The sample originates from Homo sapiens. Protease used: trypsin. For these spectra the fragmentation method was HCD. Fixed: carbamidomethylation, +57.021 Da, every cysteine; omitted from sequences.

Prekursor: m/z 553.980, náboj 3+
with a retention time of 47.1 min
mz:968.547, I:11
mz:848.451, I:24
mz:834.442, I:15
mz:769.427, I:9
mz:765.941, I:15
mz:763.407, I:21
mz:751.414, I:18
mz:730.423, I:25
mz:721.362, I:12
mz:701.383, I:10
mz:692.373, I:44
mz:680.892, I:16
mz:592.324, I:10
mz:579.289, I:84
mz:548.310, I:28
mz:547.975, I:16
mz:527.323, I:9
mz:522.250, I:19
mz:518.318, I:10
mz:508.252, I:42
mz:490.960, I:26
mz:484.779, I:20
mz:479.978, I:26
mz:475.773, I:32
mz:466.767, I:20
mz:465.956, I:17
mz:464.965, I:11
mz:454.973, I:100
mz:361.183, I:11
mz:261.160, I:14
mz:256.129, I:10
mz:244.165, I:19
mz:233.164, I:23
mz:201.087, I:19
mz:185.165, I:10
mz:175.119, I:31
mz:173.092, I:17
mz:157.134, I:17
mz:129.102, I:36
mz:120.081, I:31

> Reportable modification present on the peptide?
No, nothing to report.

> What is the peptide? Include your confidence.
1) EAVARLEKAIAFADR (99%)

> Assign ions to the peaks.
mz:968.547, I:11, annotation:b(9)
mz:848.451, I:24, annotation:none
mz:834.442, I:15, annotation:none
mz:769.427, I:9, annotation:b(7)
mz:765.941, I:15, annotation:y(14)^2
mz:763.407, I:21, annotation:y(7)
mz:751.414, I:18, annotation:b(7)-H2O
mz:730.423, I:25, annotation:y(13)^2
mz:721.362, I:12, annotation:none
mz:701.383, I:10, annotation:none
mz:692.373, I:44, annotation:y(6)
mz:680.892, I:16, annotation:y(12)^2
mz:592.324, I:10, annotation:none
mz:579.289, I:84, annotation:y(5)
mz:548.310, I:28, annotation:precursor-H2O^3 13C
mz:547.975, I:16, annotation:precursor-H2O^3
mz:527.323, I:9, annotation:none
mz:522.250, I:19, annotation:none
mz:518.318, I:10, annotation:none
mz:508.252, I:42, annotation:y(4)
mz:490.960, I:26, annotation:none
mz:484.779, I:20, annotation:b(9)^2
mz:479.978, I:26, annotation:none
mz:475.773, I:32, annotation:b(9)-H2O^2
mz:466.767, I:20, annotation:none
mz:465.956, I:17, annotation:none
mz:464.965, I:11, annotation:none
mz:454.973, I:100, annotation:none
mz:361.183, I:11, annotation:y(3)
mz:261.160, I:14, annotation:none
mz:256.129, I:10, annotation:none
mz:244.165, I:19, annotation:none
mz:233.164, I:23, annotation:none
mz:201.087, I:19, annotation:b(2)
mz:185.165, I:10, annotation:none
mz:175.119, I:31, annotation:y(1)
mz:173.092, I:17, annotation:a(2)
mz:157.134, I:17, annotation:none
mz:129.102, I:36, annotation:none
mz:120.081, I:31, annotation:immonium F

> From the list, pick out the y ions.
y1, y3, y4, y5, y6, y7, y12, y13 and y14.